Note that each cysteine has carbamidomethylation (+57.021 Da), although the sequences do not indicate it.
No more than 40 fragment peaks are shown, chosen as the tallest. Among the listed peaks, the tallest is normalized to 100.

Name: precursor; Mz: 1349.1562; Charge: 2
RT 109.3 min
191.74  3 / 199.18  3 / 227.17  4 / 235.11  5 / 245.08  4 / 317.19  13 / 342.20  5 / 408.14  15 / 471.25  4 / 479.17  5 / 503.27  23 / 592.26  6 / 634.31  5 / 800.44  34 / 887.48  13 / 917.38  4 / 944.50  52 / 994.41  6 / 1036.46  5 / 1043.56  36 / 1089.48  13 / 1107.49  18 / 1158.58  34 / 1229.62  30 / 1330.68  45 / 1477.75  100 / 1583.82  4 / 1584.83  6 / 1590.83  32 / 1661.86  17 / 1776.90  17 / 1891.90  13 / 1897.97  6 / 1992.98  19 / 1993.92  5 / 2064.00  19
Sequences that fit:
1. LLDEYATDDAIFTADVGSPTVWAAR (confident, 99%)
Calculated monoisotopic mass: 2696.2970 Da | Precursor error: +0.3 ppm | Share of listed intensity explained: 93% | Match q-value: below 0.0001 | Order taken from the database: P19-V21, A23-R25
Assignments:
191.74  3 [n/a] / 199.18  3 [a2] / 227.17  4 [b2] / 235.11  5 [internal-YA] / 245.08  4 [internal-DE] / 317.19  13 [y3] / 342.20  5 [b3] / 408.14  15 [internal-DEY] / 471.25  4 [b4] / 479.17  5 [n/a] / 503.27  23 [y4] / 592.26  6 [n/a] / 634.31  5 [b5] / 800.44  34 [y7] / 887.48  13 [y8] / 917.38  4 [n/a] / 944.50  52 [y9] / 994.41  6 [n/a] / 1036.46  5 [b9] / 1043.56  36 [y10] / 1089.48  13 [b10-18] / 1107.49  18 [b10] / 1158.58  34 [y11] / 1229.62  30 [y12] / 1330.68  45 [y13] / 1477.75  100 [y14] / 1583.82  4 [n/a] / 1584.83  6 [n/a] / 1590.83  32 [y15] / 1661.86  17 [y16] / 1776.90  17 [y17] / 1891.90  13 [y18] / 1897.97  6 [n/a] / 1992.98  19 [y19] / 1993.92  5 [n/a] / 2064.00  19 [y20]

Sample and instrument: The sample derives from Microbacterium sp. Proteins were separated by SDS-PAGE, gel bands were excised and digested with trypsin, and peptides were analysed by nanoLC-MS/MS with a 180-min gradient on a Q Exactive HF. Proteins were cut into peptides with trypsin. MS instrument: Q Exactive HF.